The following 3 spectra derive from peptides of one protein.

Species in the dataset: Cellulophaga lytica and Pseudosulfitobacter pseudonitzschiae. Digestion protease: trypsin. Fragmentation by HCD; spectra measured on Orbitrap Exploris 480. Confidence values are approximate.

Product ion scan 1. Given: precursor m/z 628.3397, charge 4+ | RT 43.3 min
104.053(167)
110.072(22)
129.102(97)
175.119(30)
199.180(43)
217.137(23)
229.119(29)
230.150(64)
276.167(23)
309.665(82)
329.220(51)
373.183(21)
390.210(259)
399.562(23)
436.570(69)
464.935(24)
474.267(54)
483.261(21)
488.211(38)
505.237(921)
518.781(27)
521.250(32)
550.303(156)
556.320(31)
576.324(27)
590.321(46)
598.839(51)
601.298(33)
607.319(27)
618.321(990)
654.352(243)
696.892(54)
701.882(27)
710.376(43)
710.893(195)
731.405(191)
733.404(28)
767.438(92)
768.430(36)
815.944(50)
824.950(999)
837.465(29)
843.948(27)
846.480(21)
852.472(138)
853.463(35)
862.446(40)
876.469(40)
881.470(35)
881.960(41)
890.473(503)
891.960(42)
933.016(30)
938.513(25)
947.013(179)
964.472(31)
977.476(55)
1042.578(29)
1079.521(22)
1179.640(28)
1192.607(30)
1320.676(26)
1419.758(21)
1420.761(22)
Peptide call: TKVKLDEIDHQILDMLIDNTR (confidence 99%)
Identified fragments:
175.12: y1
276.17: y2
390.21: y3
505.24: y4
618.32: y5
309.67: y5(2+)
731.41: y6
862.45: y7
977.48: y8
230.15: b2
329.22: b3
1042.58: b9
1179.64: b10
590.32: b10(2+)
654.35: b11(2+)
436.57: b11(3+)
710.89: b12(2+)
474.27: b12(3+)
767.44: b13(2+)
824.95: b14(2+)
550.30: b14(3+)
890.47: b15(2+)
947.01: b16(2+)
373.18: y3-NH3
488.21: y4-NH3
601.30: y5-NH3
701.88: b12-H2O(2+)
815.94: b14-H2O(2+)
881.47: b15-H2O(2+)
881.96: b15-NH3(2+)
229.12: int(LD)
104.05: Imm-M
110.07: Imm-H

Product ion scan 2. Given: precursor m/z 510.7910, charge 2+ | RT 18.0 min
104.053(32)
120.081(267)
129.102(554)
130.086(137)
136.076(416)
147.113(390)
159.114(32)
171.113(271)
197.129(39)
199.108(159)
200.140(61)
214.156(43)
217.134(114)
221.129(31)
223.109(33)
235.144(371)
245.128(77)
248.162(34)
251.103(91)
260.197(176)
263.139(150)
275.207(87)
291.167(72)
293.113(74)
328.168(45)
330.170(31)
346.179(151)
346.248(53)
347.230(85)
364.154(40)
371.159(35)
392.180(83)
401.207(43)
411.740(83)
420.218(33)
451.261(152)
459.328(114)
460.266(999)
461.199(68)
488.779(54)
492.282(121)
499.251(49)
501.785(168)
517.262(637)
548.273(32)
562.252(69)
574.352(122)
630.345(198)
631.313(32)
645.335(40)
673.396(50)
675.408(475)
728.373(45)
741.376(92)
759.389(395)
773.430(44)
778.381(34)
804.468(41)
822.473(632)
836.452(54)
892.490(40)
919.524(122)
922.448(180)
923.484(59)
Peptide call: TPFTDIAKK (confidence 99%)
Identified fragments:
147.11: y1
275.21: y2
346.25: y3
459.33: y4
574.35: y5
675.41: y6
822.47: y7
411.74: y7(2+)
919.52: y8
460.27: y8(2+)
199.11: b2
346.18: b3
562.25: b5
129.10: y1-H2O
130.09: y1-NH3
804.47: y7-H2O
451.26: y8-H2O(2+)
328.17: b3-H2O
171.11: a2
501.79: p-H2O(2+)
200.14: int(AK)
217.13: int(PF-CO)
245.13: int(PF)
364.15: int(FTD)
401.21: int(TDIA)
120.08: Imm-F

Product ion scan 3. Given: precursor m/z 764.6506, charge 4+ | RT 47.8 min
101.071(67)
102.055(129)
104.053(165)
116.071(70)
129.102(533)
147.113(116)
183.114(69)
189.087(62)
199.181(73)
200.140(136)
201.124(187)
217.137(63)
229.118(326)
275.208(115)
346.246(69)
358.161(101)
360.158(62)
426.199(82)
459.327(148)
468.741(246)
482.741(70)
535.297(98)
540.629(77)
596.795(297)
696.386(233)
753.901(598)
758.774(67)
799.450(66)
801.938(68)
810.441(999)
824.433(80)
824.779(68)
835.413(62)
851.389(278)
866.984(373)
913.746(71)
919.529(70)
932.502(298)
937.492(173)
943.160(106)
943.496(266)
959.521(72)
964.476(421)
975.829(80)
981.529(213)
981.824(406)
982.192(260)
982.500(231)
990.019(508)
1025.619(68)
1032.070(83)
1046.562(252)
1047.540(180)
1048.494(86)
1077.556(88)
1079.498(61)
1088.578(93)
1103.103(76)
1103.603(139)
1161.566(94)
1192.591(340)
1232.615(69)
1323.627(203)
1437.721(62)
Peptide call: LDEIDHQILDMLIDNTRTPFTDIAKK (confidence 99%)
Identified fragments:
147.11: y1
275.21: y2
346.25: y3
459.33: y4
919.53: y8
696.39: y12(2+)
753.90: y13(2+)
810.44: y14(2+)
540.63: y14(3+)
866.98: y15(2+)
932.50: y16(2+)
990.02: y17(2+)
1046.56: y18(2+)
1103.10: y19(2+)
943.16: y24(3+)
229.12: b2
358.16: b3
851.39: b7
426.20: b7(2+)
964.48: b8
482.74: b8(2+)
1077.56: b9
1192.59: b10
596.80: b10(2+)
1323.63: b11
129.10: y1-H2O
1232.62: b21-H2O(2+)
201.12: a2
200.14: int(AK)
360.16: int(LDM)
101.07: Imm-Q
102.06: Imm-E
104.05: Imm-M
943.50: y24(3+) isotope
1103.60: y19(2+) isotope

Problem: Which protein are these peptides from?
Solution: Transcriptional regulator, AsnC family (Celly_2979, F0RCR4, Cellulophaga lytica).

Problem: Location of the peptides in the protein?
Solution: TKVKLDEIDHQILDMLIDNTR (2-22), LDEIDHQILDMLIDNTRTPFTDIAKK (6-31), TPFTDIAKK (23-31).

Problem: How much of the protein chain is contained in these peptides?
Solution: Coverage: 30 of 159 residues, 19%.